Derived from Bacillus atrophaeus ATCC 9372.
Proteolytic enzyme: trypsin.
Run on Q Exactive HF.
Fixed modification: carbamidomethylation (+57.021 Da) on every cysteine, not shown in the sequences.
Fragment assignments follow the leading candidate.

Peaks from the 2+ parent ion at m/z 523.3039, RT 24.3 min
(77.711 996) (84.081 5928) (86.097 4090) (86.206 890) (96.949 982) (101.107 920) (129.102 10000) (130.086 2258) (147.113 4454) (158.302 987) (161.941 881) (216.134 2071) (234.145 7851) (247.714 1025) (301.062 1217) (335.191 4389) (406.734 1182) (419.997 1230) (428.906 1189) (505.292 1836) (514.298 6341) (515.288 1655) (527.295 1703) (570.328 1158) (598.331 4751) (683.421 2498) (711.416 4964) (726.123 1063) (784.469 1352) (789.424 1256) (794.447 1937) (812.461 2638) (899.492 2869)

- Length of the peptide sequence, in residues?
  Residues: 9.

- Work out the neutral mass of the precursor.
  The m/z less the proton mass (1.00728), all multiplied by 2, is 1044.593 Da.

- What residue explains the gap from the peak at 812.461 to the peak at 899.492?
  The match is serine (S): gap 87.031, residue mass 87.032.

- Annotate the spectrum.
  147.113 = y1 +K | 234.145 = y2 +S | 335.191 = y3 +T | 527.295 = b4 | 598.331 = b5 +A | 711.416 = b6 +L | 812.461 = b7 +T | 406.734 = b7^2+ | 899.492 = b8 +S | 129.102 = y1-18 | 130.086 = y1-17 | 216.134 = y2-18 | 794.447 = b7-18 | 683.421 = a6 | 784.469 = a7 | 514.298 = precursor-18^2+ | 84.081 = K-17 immonium | 86.097 = L/I immonium | 101.107 = K immonium

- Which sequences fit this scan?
  RLEQALTSK (99%)

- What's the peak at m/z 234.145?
  m/z 234.145 is y2: the last 2 residues (SK), charge 1+.